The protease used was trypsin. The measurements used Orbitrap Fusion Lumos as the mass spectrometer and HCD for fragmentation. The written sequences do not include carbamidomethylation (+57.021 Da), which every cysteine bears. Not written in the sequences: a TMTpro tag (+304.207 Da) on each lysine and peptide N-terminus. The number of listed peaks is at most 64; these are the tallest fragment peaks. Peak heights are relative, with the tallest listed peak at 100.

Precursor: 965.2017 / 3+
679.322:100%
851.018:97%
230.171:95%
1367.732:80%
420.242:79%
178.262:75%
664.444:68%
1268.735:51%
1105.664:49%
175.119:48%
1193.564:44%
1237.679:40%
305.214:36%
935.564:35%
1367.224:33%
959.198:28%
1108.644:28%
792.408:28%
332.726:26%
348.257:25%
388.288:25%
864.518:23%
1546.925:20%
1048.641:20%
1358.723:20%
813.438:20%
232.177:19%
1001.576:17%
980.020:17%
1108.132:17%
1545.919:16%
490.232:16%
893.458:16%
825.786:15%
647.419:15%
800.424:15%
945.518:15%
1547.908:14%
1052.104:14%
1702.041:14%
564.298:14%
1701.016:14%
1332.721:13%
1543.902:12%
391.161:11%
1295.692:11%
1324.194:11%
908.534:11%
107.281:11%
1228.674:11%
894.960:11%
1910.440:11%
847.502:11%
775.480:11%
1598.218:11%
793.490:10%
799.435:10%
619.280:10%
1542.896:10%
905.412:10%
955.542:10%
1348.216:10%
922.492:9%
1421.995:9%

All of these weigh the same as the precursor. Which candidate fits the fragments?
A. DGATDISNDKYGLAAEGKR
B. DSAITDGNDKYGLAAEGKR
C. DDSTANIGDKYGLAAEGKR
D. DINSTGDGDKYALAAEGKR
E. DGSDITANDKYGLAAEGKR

Option: E; peptide: DGSDITANDKYGLAAEGKR. How many b and y ions does each candidate match? 18 for A, 18 for B, 18 for C, 11 for D and 23 for E.

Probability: 0.99
Peak assignments:
y1 175.12
whole tag 305.21
y3++ 332.73
b1 420.24
b3 564.30
y3-NH3 647.42
y3 664.44
b4 679.32
y4-H2O 775.48
b5 792.41
y4 793.49
b10++ 813.44
y5-NH3 847.50
y10++ 851.02
y5 864.52
b6 893.46
b11++ 894.96
y11++ 908.53
y6 935.56
parent-H2O+++ 959.20
b13++ 980.02
y7 1048.64
y8 1105.66
y15++ 1108.13
b9 1193.56
y18-H2O++ 1228.67
y18++ 1237.68
y9 1268.74
y10 1701.02